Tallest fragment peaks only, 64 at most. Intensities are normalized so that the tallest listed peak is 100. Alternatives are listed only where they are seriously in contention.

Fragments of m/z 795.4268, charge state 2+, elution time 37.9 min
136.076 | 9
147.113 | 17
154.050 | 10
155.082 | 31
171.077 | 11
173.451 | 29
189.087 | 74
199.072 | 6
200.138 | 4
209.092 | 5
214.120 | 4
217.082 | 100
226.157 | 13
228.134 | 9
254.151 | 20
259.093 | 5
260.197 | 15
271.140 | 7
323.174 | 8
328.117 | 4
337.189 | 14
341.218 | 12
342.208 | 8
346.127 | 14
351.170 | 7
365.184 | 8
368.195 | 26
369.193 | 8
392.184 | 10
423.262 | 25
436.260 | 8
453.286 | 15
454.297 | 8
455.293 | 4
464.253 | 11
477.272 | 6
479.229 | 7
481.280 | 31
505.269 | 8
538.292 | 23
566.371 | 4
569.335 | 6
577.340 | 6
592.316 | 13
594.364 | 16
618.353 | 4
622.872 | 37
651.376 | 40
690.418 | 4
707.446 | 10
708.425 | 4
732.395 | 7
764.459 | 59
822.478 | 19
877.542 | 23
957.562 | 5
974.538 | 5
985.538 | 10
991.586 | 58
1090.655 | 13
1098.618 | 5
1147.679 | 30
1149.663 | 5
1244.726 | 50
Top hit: SEEPGVNIILDYLK (0.99)
Monoisotopic mass: 1588.8348 Da
Share of listed intensity explained: 73%
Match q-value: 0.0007
From protein: Nicotinate-nucleotide--dimethylbenzimidazole phosphoribosyltransferase (cobT, Q8RF14)
Taxon: Fusobacterium nucleatum
Observed mass: 1588.839 Da
Peak assignments:
147.113,y_1
260.197,y_2
423.262,y_3
538.292,y_4
651.376,y_5
764.459,y_6
877.542,y_7
991.586,y_8
1090.655,y_9
1147.679,y_10
1244.726,y_11
622.872,y_11 2+
217.082,b_2
346.127,b_3
199.072,b_2-H2O
328.117,b_3-H2O
189.087,a_2
155.082,internal-PG
200.138,internal-NI-CO
214.120,internal-VN
228.134,internal-NI
254.151,internal-PGV
259.093,internal-EE
271.140,internal-GVN
341.218,internal-NII
368.195,internal-PGVN
392.184,internal-LDY
481.280,internal-PGVNI
505.269,internal-ILDY
594.364,internal-PGVNII
136.076,Y immonium

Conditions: The sample is from Fusobacterium nucleatum subsp. nucleatum ATCC 23726. Sample details: strain: ATCC 23726. Enzyme: trypsin. The spectra come from Orbitrap Fusion, and fragmentation was by HCD.